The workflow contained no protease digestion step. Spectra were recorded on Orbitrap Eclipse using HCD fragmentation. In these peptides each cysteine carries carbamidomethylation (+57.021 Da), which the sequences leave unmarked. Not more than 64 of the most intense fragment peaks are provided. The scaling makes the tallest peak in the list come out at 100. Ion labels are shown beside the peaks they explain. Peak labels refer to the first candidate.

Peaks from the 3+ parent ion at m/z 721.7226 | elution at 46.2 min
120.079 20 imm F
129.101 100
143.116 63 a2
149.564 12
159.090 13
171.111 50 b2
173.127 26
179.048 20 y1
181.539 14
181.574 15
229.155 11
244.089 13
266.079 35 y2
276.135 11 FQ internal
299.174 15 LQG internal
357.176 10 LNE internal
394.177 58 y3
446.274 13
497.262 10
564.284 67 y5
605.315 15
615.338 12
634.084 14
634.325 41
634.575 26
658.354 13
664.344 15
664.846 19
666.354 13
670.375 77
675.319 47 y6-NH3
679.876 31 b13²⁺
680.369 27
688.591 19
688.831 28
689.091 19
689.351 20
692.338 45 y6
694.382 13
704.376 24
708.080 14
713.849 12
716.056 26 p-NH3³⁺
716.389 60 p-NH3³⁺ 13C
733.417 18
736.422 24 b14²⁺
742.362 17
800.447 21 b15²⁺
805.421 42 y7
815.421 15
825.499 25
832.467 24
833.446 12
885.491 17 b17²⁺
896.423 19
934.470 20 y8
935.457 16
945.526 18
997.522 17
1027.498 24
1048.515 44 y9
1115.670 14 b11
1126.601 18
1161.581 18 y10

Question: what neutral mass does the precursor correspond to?
2162.146 Da = 3 × (m/z − 1.00728).

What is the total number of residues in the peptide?
It has 20 residues.

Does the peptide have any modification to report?
No, none to report.

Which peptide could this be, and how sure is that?
AVVKKGGSFQLNELQGLKSC
Reliability: secure, 99%